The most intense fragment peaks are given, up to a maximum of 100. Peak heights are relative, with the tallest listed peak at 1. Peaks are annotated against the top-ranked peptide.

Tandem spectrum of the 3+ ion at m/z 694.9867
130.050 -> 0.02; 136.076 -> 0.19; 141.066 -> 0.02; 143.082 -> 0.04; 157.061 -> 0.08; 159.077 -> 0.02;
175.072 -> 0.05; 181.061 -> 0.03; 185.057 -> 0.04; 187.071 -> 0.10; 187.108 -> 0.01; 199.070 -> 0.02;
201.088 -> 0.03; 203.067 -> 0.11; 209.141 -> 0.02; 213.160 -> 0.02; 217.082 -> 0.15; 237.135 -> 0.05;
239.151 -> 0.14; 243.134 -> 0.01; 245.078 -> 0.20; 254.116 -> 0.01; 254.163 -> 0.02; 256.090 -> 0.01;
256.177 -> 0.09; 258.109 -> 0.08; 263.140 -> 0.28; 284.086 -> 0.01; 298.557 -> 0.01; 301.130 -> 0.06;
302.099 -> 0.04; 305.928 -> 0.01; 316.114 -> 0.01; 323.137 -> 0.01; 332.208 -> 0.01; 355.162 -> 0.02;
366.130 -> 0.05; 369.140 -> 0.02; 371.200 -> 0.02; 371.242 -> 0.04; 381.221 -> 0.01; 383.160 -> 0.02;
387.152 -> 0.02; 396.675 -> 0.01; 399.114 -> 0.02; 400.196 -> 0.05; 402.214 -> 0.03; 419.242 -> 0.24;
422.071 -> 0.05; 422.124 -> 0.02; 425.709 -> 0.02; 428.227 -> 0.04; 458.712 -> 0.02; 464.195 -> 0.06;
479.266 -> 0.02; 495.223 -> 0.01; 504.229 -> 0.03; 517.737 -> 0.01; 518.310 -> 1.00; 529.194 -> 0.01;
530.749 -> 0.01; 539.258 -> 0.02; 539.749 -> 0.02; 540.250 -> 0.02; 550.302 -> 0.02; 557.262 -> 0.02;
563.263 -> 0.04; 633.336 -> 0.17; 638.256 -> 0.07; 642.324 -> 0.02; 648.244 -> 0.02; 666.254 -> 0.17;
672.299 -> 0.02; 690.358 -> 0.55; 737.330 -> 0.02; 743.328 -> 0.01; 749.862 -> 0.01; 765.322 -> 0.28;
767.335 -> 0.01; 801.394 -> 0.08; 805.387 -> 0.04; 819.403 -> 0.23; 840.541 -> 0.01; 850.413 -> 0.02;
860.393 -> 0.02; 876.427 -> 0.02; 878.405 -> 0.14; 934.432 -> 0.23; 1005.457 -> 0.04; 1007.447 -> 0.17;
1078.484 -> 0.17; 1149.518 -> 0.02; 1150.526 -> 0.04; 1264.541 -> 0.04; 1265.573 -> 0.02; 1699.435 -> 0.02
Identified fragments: 263.140 -> y2 | 419.242 -> y3 | 518.310 -> y4 | 633.336 -> y5 | 690.358 -> y6 | 819.403 -> y7 | 934.432 -> y8 | 1005.457 -> y9 | 203.067 -> b2 | 366.130 -> b3 | 529.194 -> b4 | 666.254 -> b5 | 765.322 -> b6 | 383.160 -> b6(2+) | 878.405 -> b7 | 1007.447 -> b8 | 504.229 -> b8(2+) | 1078.484 -> b9 | 539.749 -> b9(2+) | 1149.518 -> b10 | 1264.541 -> b11 | 402.214 -> y3-17 | 801.394 -> y7-18 | 458.712 -> y8-18(2+) | 850.413 -> y15-18(2+) | 185.057 -> b2-18 | 648.244 -> b5-18 | 860.393 -> b7-18 | 495.223 -> b8-18(2+) | 175.072 -> a2 | 638.256 -> a5 | 737.330 -> a6 | 143.082 -> int(AA) | 159.077 -> int(AN[+0.9840]-28) | 187.071 -> int(AN[+0.9840]) | 201.088 -> int(EA) | 209.141 -> int(HV-28) | 213.160 -> int(VL) | 217.082 -> int(N[+0.9840]E-28) | 237.135 -> int(HV) | 243.134 -> int(LE) | 245.078 -> int(N[+0.9840]E) | 254.163 -> int(RP) | 256.177 -> int(VR) | 258.109 -> int(AAN[+0.9840]) | 284.086 -> int(N[+0.9840]EG-18) | 301.130 -> int(YH) | 302.099 -> int(N[+0.9840]EG) | 316.114 -> int(AN[+0.9840]E) | 387.152 -> int(EAAN[+0.9840]) | 400.196 -> int(YHV) | 428.227 -> int(GDVR) | 464.195 -> int(YYH) | 479.266 -> int(HVLE) | 563.263 -> int(YYHV) | 136.076 -> Y immonium | 540.250 -> b9(2+) 13C
Likeliest peptide: SDYYHVLEAAN[+0.9840]EGDVRPF
Confidence: very high
Close rivals: none close
Mods: deamidation on N11 | Theoretical neutral mass: 2081.9330 Da | Share of listed intensity explained: 86% | Protein match: Protein adenylyltransferase FICD (FICD, Q9BVA6) | Precursor neutral mass: 2081.938 Da

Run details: Organism: Homo sapiens. The sample: method: LC-MS/MS Q Exactive. Fragmentation method: HCD.